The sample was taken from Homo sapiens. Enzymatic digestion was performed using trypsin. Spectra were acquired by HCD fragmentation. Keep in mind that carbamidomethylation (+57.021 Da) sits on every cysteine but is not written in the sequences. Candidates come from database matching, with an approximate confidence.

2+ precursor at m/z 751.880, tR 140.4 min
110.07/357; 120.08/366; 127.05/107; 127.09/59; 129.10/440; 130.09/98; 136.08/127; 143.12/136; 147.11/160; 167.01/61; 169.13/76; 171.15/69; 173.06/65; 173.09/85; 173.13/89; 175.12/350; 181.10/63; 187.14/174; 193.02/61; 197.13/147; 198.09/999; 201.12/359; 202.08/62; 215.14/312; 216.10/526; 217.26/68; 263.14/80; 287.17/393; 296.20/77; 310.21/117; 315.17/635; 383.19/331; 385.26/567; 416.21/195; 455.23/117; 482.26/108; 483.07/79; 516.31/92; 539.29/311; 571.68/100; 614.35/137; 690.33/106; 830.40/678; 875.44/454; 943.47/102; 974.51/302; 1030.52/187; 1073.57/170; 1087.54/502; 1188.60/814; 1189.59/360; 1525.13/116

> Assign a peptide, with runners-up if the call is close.
- (+43.01)-TAVTGSLSENDPLR, 0.99

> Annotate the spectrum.
b2-H2O (198.09), y11 (1188.60), y7 (830.40), b3 (315.17), y3 (385.26), b2 (216.10), y10 (1087.54), a3 (287.17), VT internal (201.12), y1 (175.12), b4 (416.21), y9 (1030.52), b5-H2O (455.23), y8 (943.47), VT-CO internal (173.13)

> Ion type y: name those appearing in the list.
y1, y3, y7, y8, y9, y10 and y11.

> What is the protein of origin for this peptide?
Neuroguidin (NGDN, Q8NEJ9), residues 116 to 129.

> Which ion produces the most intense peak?
m/z 198.09 corresponds to b2-H2O, i.e. the first 2 residues (TA), charge 1+ after loss of water.